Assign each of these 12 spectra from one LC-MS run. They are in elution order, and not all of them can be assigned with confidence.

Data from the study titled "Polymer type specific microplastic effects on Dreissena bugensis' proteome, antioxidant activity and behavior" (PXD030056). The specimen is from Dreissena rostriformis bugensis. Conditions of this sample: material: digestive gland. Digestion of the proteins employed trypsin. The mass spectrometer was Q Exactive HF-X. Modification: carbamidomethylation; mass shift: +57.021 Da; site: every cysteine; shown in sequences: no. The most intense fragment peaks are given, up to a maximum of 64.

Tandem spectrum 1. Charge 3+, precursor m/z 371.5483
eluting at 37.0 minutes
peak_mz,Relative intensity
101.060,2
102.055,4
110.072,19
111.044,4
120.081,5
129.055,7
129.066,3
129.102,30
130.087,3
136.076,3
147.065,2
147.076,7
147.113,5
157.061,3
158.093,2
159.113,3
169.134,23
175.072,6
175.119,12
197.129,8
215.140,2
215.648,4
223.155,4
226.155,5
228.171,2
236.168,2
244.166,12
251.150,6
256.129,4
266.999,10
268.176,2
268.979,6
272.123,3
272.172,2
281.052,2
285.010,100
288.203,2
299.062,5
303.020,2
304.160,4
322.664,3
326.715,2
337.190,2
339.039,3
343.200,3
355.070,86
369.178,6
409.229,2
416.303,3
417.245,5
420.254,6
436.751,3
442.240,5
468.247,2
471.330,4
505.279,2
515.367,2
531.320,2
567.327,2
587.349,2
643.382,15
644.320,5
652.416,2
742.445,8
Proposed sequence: SSVPVGDVKPK
Confidence: 0.90
Could also be: n/a
PTMs: none
Precursor mass error: -0.6 ppm
Explained intensity: 22%
Protein match: Dihydrolipoyllysine-residue succinyltransferase component of 2-oxoglutarate dehydrogenase complex, mitochondrial (DPMN_101566, A0A9D4LJ59)
Protein positions: 2-12
Measured neutral mass: 1111.623 Da
Marked peaks: 129.102 -> y1-H2O | 130.087 -> y1-NH3 | 147.076 -> a2 | 147.113 -> y1 | 157.061 -> b2-H2O | 175.072 -> b2 | 226.155 -> y2-H2O | 236.168 -> y4^2+ | 244.166 -> y2 | 256.129 -> b3-H2O | 420.254 -> y8^2+ | 471.330 -> y4 | 643.382 -> y6 | 742.445 -> y7

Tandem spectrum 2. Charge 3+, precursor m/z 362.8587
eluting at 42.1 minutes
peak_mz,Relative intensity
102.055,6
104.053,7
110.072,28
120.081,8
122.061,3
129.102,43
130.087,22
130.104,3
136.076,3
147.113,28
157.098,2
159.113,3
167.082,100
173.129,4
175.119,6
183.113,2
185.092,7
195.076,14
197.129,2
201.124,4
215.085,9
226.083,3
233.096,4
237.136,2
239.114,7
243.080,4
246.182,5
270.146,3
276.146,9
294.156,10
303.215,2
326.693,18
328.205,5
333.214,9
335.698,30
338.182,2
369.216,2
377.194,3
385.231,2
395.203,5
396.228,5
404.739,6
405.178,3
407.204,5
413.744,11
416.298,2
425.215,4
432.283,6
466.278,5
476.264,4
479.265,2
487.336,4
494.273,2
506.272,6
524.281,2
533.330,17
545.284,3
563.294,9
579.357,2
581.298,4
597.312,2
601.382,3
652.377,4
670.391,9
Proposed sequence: EMGVHTVSVK
Confidence: 0.99
Could also be: n/a
PTMs: none
Precursor mass error: +0.3 ppm
Explained intensity: 52%
Protein match: Uncharacterized protein (DPMN_118122, A0A9D4JN80)
Protein positions: 3401-3410
Measured neutral mass: 1085.554 Da
Marked peaks: 102.055 -> a1 | 104.053 -> immonium M | 110.072 -> immonium H | 129.102 -> y1-H2O | 130.087 -> y1-NH3 | 130.104 -> y1-H2O iso1 | 147.113 -> y1 | 233.096 -> a2 | 243.080 -> b2-H2O | 246.182 -> y2 | 294.156 -> internal GVH | 326.693 -> y6-H2O^2+ | 333.214 -> y3 | 335.698 -> y6^2+ | 338.182 -> internal VHT | 385.231 -> y7^2+ | 395.203 -> internal GVHT | 404.739 -> y8-H2O^2+ | 413.744 -> y8^2+ | 425.215 -> internal HTVS | 432.283 -> y4 | 479.265 -> y9^2+ | 533.330 -> y5 | 652.377 -> y6-H2O | 670.391 -> y6

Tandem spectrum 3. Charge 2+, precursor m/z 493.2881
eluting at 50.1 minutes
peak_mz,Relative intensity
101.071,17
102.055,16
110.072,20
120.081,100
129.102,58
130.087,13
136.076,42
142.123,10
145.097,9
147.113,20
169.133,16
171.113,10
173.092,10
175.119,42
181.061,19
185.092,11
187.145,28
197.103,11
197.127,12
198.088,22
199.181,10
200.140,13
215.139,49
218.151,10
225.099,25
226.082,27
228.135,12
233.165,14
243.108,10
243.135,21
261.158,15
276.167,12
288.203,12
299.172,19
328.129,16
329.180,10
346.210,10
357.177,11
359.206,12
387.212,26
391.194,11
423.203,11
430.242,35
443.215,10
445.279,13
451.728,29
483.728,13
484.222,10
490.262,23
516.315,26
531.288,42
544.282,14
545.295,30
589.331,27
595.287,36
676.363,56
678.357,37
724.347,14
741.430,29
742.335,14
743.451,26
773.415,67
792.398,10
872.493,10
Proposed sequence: IENIAVQAK
Confidence: 0.99
Could also be: n/a
PTMs: none
Precursor mass error: +1.3 ppm
Explained intensity: 23%
Measured neutral mass: 984.562 Da
Marked peaks: 101.071 -> immonium Q | 102.055 -> immonium E | 129.102 -> y1-H2O | 130.087 -> y1-NH3 | 147.113 -> y1 | 200.140 -> y2-H2O | 215.139 -> a2 | 218.151 -> y2 | 243.135 -> b2 | 329.180 -> a3 | 346.210 -> y3 | 357.177 -> b3 | 445.279 -> y4 | 516.315 -> y5 | 743.451 -> y7 | 872.493 -> y8

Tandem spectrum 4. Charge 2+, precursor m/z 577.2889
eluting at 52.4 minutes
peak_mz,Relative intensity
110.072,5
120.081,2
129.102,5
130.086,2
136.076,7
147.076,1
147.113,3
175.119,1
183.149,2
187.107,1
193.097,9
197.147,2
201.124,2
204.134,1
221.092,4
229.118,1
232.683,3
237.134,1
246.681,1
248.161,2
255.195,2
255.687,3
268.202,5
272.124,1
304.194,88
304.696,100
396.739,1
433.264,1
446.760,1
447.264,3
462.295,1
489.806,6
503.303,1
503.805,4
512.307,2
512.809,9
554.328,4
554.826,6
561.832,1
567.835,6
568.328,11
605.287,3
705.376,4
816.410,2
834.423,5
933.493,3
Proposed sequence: GYVENETLTK
Confidence: 0.90
Could also be: n/a
PTMs: none
Precursor mass error: -2.6 ppm
Explained intensity: 14%
Protein match: NADPH--cytochrome P450 reductase (DPMN_010013, A0A9D4MY10)
Protein positions: 577-586
Measured neutral mass: 1152.563 Da
Marked peaks: 129.102 -> y1-H2O | 130.086 -> y1-NH3 | 136.076 -> immonium Y | 147.113 -> y1 | 193.097 -> a2 | 221.092 -> b2 | 248.161 -> y2 | 462.295 -> y4 | 705.376 -> y6 | 816.410 -> y7-H2O | 834.423 -> y7 | 933.493 -> y8

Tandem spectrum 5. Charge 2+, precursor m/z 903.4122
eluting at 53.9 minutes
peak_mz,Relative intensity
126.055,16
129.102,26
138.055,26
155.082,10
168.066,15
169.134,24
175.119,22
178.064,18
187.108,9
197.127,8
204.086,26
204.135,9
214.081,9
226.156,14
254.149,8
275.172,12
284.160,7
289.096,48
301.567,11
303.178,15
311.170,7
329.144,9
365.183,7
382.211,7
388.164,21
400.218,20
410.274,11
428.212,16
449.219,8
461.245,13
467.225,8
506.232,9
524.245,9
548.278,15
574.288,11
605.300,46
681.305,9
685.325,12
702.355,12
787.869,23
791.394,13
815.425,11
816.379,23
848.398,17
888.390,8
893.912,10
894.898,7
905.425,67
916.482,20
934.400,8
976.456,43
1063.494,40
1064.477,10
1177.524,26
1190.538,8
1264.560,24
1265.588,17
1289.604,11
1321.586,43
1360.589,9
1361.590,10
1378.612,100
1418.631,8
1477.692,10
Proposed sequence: SSGPVGGSNSAGGWGSGTQR
Confidence: 0.99
Could also be: n/a
PTMs: none
Precursor mass error: +0.6 ppm
Explained intensity: 63%
Protein match: Uncharacterized protein (DPMN_025240, A0A9D4RBN7)
Protein positions: 1008-1027
Measured neutral mass: 1804.810 Da
Marked peaks: 155.082 -> internal GP | 169.134 -> internal PV-CO | 175.119 -> y1 | 197.127 -> internal PV | 214.081 -> b3-H2O | 254.149 -> internal GPV | 303.178 -> y2 | 311.170 -> internal GPVG | 329.144 -> b4 | 388.164 -> internal GWGS | 400.218 -> a5 | 428.212 -> b5 | 461.245 -> y4 | 467.225 -> b6-H2O | 524.245 -> b7-H2O | 548.278 -> y5 | 605.300 -> y6 | 681.305 -> y15-NH3^2+ | 787.869 -> y17^2+ | 816.379 -> y18^2+ | 848.398 -> y8 | 888.390 -> y9-NH3 | 894.898 -> parent-NH3^2+ | 905.425 -> y9 | 976.456 -> y10 | 1063.494 -> y11 | 1177.524 -> y12 | 1264.560 -> y13 | 1321.586 -> y14 | 1360.589 -> y15-H2O | 1361.590 -> y15-NH3 | 1378.612 -> y15 | 1477.692 -> y16

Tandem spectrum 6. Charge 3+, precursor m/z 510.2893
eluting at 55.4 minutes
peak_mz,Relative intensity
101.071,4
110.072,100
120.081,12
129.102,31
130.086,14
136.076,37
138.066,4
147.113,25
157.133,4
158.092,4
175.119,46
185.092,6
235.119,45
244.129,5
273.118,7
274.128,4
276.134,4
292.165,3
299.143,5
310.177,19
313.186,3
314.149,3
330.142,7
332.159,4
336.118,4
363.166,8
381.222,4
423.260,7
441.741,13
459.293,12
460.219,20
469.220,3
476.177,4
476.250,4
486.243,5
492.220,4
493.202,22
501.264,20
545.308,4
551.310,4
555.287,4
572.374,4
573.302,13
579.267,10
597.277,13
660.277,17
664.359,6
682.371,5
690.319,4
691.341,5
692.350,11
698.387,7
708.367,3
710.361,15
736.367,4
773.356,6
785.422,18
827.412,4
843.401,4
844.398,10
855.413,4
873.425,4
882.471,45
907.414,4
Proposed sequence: RVCEDIAILPSKK
Confidence: 0.90
Could also be: n/a
PTMs: only the fixed ones
Precursor mass error: +1.2 ppm
Explained intensity: 17%
Protein match: Small ribosomal subunit protein eS17 (DPMN_113043, A0A9D4QQB1)
Protein positions: 33-45
Measured neutral mass: 1527.846 Da
Marked peaks: 120.081 -> b2-NH3^2+ | 129.102 -> y1-H2O | 130.086 -> y1-NH3 | 147.113 -> y1 | 459.293 -> y4 | 572.374 -> y5 | 660.277 -> b5 | 773.356 -> b6 | 844.398 -> b7

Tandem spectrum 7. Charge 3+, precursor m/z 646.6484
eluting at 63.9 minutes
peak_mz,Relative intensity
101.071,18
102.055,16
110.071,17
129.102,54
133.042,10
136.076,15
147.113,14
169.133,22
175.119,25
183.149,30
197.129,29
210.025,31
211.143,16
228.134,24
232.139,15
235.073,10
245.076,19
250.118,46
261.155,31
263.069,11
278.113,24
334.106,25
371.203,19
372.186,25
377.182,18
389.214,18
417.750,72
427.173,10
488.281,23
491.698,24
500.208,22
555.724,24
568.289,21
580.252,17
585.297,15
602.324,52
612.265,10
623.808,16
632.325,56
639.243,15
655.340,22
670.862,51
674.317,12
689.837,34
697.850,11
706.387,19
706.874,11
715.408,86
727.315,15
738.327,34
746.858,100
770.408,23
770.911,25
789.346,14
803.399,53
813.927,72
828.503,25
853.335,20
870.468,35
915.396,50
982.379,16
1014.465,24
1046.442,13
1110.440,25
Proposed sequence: M[Oxidation]SM[Oxidation]KEVDEQLLNVQNK
Confidence: 0.50
Could also be: M[Oxidation]SM[Oxidation]KEVDEQILNVQNK (0.50)
Measured neutral mass: 1936.923 Da
Marked peaks, taking the likeliest candidate: 101.071 -> immonium Q | 102.055 -> immonium E | 129.102 -> y1-H2O | 147.113 -> y1 | 235.073 -> b2 | 261.155 -> y2 | 371.203 -> y3-H2O | 372.186 -> y3-NH3 | 389.214 -> y3 | 427.173 -> b7^2+ | 488.281 -> y4 | 491.698 -> b8^2+ | 555.724 -> b9^2+ | 585.297 -> y5-NH3 | 602.324 -> y5 | 612.265 -> b10^2+ | 639.243 -> b5 | 674.317 -> b6-CH4SO | 715.408 -> y6 | 770.408 -> y13-NH3^2+ | 770.911 -> y13-NH3^2+ iso1 | 789.346 -> b7-CH4SO | 828.503 -> y7 | 853.335 -> b7 | 982.379 -> b8 | 1046.442 -> b9-CH4SO | 1110.440 -> b9

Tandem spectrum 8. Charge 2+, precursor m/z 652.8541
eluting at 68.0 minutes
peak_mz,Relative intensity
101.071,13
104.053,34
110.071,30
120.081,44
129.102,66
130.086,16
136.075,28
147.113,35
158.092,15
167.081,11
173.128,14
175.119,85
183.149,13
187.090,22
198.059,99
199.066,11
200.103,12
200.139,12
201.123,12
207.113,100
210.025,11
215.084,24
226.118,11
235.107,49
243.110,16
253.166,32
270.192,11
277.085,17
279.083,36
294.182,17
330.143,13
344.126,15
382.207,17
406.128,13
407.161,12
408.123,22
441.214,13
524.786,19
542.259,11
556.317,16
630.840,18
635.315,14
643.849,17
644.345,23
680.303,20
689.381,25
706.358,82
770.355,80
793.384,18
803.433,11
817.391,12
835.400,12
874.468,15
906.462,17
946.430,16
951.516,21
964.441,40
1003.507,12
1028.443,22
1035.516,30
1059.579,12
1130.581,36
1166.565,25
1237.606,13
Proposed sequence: LRELLTTMGDR
Confidence: 0.99
Could also be: n/a
PTMs: none
Precursor mass error: +1.4 ppm
Explained intensity: 22%
Protein match: EF-hand domain-containing protein (DPMN_084397, A0A9D3YE82)
Protein positions: 124-134
Measured neutral mass: 1303.694 Da
Marked peaks: 104.053 -> immonium M | 158.092 -> y1-NH3 | 175.119 -> y1 | 253.166 -> b2-NH3 | 270.192 -> b2 | 330.143 -> y3-NH3 | 382.207 -> b3-NH3 | 643.849 -> parent-H2O^2+ | 644.345 -> parent-NH3^2+ | 680.303 -> y6 | 793.384 -> y7 | 906.462 -> y8 | 1035.516 -> y9 | 1130.581 -> b10
Further peaks fit a co-eluting peptide: M[Oxidation]MEEPMTM[Oxidation]FK (2+, m/z 653.76): 147.113 -> y1 | 279.083 -> b2 | 294.182 -> y2 | 408.123 -> b3 | 441.214 -> y3 | 542.259 -> y4 | 770.355 -> y6 | 1028.443 -> y8

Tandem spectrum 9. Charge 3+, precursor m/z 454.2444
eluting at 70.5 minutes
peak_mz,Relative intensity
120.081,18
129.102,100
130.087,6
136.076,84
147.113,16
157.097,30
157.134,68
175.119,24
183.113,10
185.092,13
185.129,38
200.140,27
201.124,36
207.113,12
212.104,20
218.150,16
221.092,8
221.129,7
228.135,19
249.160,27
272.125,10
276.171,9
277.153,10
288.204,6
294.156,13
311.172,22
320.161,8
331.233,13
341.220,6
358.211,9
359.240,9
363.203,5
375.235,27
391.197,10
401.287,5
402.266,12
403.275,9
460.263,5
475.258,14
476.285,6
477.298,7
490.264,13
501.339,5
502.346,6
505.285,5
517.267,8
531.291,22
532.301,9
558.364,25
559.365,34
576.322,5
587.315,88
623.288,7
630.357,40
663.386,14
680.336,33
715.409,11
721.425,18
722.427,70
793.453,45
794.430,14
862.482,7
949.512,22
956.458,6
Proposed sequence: SPNISFKPDSLR
Confidence: 0.99
Could also be: n/a
PTMs: none
Precursor mass error: -2.4 ppm
Explained intensity: 23%
Protein match: Tektin (DPMN_082894, A0A9D3Y8C2)
Protein positions: 195-206
Measured neutral mass: 1359.711 Da
Marked peaks: 120.081 -> immonium F | 157.097 -> a2 | 175.119 -> y1 | 185.092 -> b2 | 288.204 -> y2 | 294.156 -> y5^2+ | 358.211 -> y6^2+ | 363.203 -> internal SFK | 375.235 -> y3 | 475.258 -> y8^2+ | 476.285 -> internal ISFK | 490.264 -> y4 | 587.315 -> y5 | 715.409 -> y6 | 862.482 -> y7 | 949.512 -> y8
Further peaks fit a co-eluting peptide: LAYGVALAK (2+, m/z 453.28): 147.113 -> y1 | 185.129 -> b2 | 218.150 -> y2 | 331.233 -> y3 | 501.339 -> y5 | 558.364 -> y6 | 721.425 -> y7

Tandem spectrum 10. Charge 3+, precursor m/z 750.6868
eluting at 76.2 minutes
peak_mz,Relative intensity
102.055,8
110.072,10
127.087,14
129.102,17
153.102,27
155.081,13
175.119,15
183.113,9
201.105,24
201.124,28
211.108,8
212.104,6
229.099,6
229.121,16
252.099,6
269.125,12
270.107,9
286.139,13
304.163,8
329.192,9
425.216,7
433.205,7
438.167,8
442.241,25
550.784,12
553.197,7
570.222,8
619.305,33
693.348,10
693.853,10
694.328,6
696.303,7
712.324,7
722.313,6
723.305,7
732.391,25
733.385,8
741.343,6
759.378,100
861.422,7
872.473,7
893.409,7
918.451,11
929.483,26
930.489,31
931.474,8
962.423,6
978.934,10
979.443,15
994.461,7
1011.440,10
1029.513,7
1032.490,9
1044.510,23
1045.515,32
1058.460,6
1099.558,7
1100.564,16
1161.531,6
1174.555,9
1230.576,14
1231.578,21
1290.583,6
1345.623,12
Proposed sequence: EVVEM[Oxidation]LDKEENGELSVEER
Confidence: 0.99
Could also be: n/a
PTMs: oxidation on M5
Precursor mass error: +0.7 ppm
Explained intensity: 21%
Protein match: 14-3-3 domain-containing protein (DPMN_189858, A0A9D4IB75)
Protein positions: 29-47
Measured neutral mass: 2249.039 Da
Marked peaks: 102.055 -> a1 | 175.119 -> y1 | 201.124 -> a2 | 211.108 -> b2-H2O | 229.121 -> b2 | 304.163 -> y2 | 433.205 -> y3 | 619.305 -> y5 | 732.391 -> y6 | 861.422 -> y7 | 918.451 -> y8 | 1032.490 -> y9 | 1161.531 -> y10 | 1290.583 -> y11

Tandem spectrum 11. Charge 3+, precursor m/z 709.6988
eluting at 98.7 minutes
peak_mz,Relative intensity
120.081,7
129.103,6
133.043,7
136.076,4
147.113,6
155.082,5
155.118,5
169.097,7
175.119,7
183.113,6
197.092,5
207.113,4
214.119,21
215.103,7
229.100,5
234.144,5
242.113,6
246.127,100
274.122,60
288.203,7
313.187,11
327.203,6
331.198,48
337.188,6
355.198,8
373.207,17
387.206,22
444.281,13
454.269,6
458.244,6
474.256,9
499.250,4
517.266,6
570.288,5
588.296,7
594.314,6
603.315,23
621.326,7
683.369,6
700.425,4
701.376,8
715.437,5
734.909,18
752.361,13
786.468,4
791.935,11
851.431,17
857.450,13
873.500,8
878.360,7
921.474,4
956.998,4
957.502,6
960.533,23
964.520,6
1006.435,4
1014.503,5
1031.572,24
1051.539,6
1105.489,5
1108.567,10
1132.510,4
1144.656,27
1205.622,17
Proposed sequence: VDAQMNPTAVERDGILEIR
Confidence: 0.90
Could also be: n/a
PTMs: none
Precursor mass error: -2.1 ppm
Explained intensity: 12%
Protein match: Basement membrane-specific heparan sulfate proteoglycan core protein (DPMN_129146, A0A9D4H579)
Protein positions: 655-673
Measured neutral mass: 2126.075 Da
Marked peaks: 175.119 -> y1 | 197.092 -> b2-H2O | 215.103 -> b2 | 288.203 -> y2 | 700.425 -> y6 | 734.909 -> y13^2+ | 791.935 -> y14^2+ | 857.450 -> y15^2+ | 921.474 -> y16^2+ | 956.998 -> y17^2+ | 957.502 -> y17^2+ iso1 | 1014.503 -> y18^2+
Further peaks fit a co-eluting peptide: CILASSASALLPSK (2+, m/z 709.39): 147.113 -> y1 | 234.144 -> y2 | 274.122 -> b2 | 331.198 -> y3 | 387.206 -> b3 | 444.281 -> y4 | 458.244 -> b4 | 715.437 -> y7 | 786.468 -> y8 | 873.500 -> y9 | 960.533 -> y10 | 1031.572 -> y11 | 1144.656 -> y12

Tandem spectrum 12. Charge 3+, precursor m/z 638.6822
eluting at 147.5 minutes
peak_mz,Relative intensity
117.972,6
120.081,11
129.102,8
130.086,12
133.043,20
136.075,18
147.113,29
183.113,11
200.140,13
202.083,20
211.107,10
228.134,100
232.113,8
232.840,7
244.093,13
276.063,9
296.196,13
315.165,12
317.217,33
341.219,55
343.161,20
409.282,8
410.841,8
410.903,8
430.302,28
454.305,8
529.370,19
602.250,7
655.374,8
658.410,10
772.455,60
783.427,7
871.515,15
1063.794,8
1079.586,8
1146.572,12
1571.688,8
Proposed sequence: LNIISNLDCVNEVIGIK
Confidence: 0.99
Could also be: n/a
PTMs: only the fixed ones
Precursor mass error: -2.3 ppm
Explained intensity: 79%
Protein match: Phosphatase PP2A regulatory subunit A/Splicing factor 3B subunit 1-like HEAT repeat domain-containing protein (DPMN_058194, A0A9D4C1Q3)
Protein positions: 424-440
Measured neutral mass: 1913.025 Da
Marked peaks: 129.102 -> y1-H2O | 130.086 -> y1-NH3 | 133.043 -> immonium C(cam) | 147.113 -> y1 | 200.140 -> a2 | 202.083 -> internal SN | 211.107 -> b2-NH3 | 228.134 -> b2 | 244.093 -> internal NE | 276.063 -> internal DC | 315.165 -> internal ISN | 317.217 -> y3 | 341.219 -> b3 | 343.161 -> internal NLD | 430.302 -> y4 | 454.305 -> b4 | 529.370 -> y5 | 655.374 -> b6 | 658.410 -> y6 | 772.455 -> y7 | 871.515 -> y8 | 1146.572 -> y10